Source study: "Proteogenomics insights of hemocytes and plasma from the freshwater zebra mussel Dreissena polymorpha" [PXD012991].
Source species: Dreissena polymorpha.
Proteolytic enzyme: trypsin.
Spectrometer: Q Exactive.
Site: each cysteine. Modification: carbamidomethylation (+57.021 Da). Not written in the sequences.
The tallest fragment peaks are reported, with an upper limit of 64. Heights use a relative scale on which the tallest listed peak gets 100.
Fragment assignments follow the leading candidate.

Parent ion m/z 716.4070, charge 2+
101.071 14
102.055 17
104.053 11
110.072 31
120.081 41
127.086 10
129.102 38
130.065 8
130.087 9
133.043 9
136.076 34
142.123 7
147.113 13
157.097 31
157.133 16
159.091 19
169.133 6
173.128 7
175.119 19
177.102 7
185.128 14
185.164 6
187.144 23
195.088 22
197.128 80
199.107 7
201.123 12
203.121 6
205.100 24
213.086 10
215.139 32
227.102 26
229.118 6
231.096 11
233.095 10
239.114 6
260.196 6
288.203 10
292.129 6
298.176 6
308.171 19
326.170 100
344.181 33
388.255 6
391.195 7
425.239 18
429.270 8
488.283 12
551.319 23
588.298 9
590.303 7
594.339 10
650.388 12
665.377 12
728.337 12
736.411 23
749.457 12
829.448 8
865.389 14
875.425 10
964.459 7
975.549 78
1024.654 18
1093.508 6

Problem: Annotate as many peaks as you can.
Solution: y1 +K (147.11); y2 +L (260.20); y3 +Q (388.26); y4 +Y (551.32); y5 +V (650.39); y6 +V (749.46); y8 +PE (975.55); y8²⁺ (488.28); b2 +LT (215.14); b3 +E (344.18); y1-H2O (129.10); y1-NH3 (130.09); b2-H2O (197.13); b3-H2O (326.17); a2 (187.14); internal PE-CO (199.11); internal EV-CO (201.12); internal TE-H2O (213.09); internal PE (227.10); internal EV (229.12); internal TE (231.10); internal YQ (292.13); internal VYQ (391.20); internal PEVV (425.24); imm. Q (101.07); imm. E (102.06); imm. Y (136.08)

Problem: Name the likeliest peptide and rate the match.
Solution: LTEIPEVVYQLK, probability 0.99

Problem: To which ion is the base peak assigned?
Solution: The peak at m/z 326.170 is assigned to b3-H2O, which represents the first 3 residues (LTE), charge 1+ after loss of water.

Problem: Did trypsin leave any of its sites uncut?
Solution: None.

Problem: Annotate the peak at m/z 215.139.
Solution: The m/z 215.139 peak is b2, meaning the first 2 residues (LT), charge 1+.

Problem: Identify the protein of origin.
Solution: Protein Sur-8 homolog (DPMN_000923, A0A9D4RSK7), residues 215 to 226.